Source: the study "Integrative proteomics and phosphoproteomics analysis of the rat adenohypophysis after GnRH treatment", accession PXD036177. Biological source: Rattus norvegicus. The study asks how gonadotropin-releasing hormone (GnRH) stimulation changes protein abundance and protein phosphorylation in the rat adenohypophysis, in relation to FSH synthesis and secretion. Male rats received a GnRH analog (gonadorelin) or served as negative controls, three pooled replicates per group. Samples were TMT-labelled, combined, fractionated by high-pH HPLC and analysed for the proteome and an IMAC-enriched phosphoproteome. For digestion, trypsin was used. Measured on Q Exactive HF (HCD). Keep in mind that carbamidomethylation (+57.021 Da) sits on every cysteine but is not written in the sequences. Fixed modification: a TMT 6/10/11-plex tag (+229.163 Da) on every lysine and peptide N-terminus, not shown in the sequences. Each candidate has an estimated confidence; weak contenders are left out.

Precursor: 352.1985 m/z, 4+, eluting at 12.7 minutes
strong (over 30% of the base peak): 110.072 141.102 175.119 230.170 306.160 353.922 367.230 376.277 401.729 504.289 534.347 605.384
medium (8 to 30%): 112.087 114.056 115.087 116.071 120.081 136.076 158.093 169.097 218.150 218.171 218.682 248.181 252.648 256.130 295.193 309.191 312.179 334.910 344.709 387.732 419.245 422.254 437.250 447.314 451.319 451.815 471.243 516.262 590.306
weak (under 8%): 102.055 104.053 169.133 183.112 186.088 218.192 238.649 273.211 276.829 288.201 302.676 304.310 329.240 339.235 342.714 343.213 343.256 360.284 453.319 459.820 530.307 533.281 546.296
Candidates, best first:
#1 HHIANANLMR: high, 99%
Modified residues: only the fixed ones; Formula: C57[13C]4H101N20[15N]O15S; Monoisotopic mass: 1404.7611 Da; Error: +2.7 ppm; Explained intensity: 50%; Bonds covered: 9 of 9; Organism: Rattus norvegicus; Precursor neutral mass: 1404.765 Da; Order not shown by the fragments: none
Fragment assignments: 175.119 is y1, 306.160 is y2, 419.245 is y3, 367.230 is b1, 504.289 is b2, 252.648 is b2^2, 309.191 is b3^2, 344.709 is b4^2, 401.729 is b5^2, 437.250 is b6^2, 158.093 is y1-NH3, 516.262 is y4-NH3, 339.235 is a1, 186.088 is AN internal, 104.053 is immonium M, 110.072 is immonium H, 112.087 is immonium R-NH3, 230.170 is tag ion